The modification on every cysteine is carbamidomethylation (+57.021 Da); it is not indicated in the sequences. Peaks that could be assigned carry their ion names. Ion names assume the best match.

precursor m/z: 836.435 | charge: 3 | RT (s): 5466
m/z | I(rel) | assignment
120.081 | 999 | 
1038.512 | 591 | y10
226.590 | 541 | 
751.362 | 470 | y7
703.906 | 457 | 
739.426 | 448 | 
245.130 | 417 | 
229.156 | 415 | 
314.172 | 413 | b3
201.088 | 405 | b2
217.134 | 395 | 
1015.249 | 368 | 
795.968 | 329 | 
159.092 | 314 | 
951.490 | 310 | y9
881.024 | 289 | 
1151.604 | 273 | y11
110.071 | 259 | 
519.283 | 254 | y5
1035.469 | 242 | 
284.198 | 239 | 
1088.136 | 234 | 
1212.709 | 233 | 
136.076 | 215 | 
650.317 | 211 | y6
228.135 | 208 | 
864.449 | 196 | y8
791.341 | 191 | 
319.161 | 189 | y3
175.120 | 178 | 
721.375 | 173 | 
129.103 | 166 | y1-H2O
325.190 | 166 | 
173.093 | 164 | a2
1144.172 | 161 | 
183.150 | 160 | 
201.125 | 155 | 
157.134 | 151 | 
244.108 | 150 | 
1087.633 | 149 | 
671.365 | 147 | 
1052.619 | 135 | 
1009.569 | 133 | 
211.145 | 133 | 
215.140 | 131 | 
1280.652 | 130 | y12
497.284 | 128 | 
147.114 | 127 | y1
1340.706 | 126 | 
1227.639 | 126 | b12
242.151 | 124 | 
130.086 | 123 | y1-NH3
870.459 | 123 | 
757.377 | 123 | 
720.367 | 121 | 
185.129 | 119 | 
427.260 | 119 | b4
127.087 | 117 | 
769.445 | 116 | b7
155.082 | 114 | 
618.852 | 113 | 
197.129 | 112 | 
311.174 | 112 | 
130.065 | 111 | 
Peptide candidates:
1. AELLQTLSDANAELSSLTMSLGDK	strong, 90%
PTMs: none
Formula: C105H179N27O41S
Matched intensity: 30%
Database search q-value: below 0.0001
Measured neutral mass: 2506.283 Da
Order taken from the database: A1-E2, Q5-L7, S8-A12, S20-L21, G22-D23

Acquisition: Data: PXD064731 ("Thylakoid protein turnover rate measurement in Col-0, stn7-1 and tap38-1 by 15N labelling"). In terms of species, the sample is from Arabidopsis thaliana. Conditions of this sample: strain: Col-0; genotype: wild type; treatment: 15N metabolic labelling. Peptides were produced with trypsin as the protease. Peptides were fragmented with HCD and the spectra were recorded on Orbitrap Exploris 240.